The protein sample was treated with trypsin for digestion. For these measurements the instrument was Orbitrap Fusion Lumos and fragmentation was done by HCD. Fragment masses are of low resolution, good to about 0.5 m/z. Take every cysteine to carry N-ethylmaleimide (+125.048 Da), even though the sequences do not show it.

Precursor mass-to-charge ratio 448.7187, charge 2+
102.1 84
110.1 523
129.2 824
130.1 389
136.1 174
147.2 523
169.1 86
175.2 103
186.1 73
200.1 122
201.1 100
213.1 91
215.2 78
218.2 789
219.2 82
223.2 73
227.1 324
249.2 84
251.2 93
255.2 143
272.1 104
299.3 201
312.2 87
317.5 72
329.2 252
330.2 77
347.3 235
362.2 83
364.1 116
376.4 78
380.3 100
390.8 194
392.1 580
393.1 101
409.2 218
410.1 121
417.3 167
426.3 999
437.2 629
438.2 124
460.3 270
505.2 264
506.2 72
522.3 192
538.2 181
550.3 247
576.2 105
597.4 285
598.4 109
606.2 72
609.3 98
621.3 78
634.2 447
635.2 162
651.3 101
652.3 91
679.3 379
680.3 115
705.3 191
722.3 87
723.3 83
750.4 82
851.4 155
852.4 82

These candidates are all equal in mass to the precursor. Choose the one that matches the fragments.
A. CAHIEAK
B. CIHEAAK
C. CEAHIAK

Choose A, CAHIEAK. How many b and y ions match? 10 for A, 4 for B and 4 for C.

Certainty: 95%
Marked peaks:
- y1-H2O, 129.2
- y2, 218.2
- b3, 437.2
- imm(H), 110.1
- y1, 147.2
- b5, 679.3
- y5, 597.4
- y4, 460.3
- y3-H2O, 329.2
- b4, 550.3
- y3, 347.3
- a3, 409.2
- y5^2, 299.3
- a4, 522.3
- b3+i, 438.2
- y2-H2O, 200.1
- b5+i, 680.3
- y5+i, 598.4
- a2, 272.1
- b6, 750.4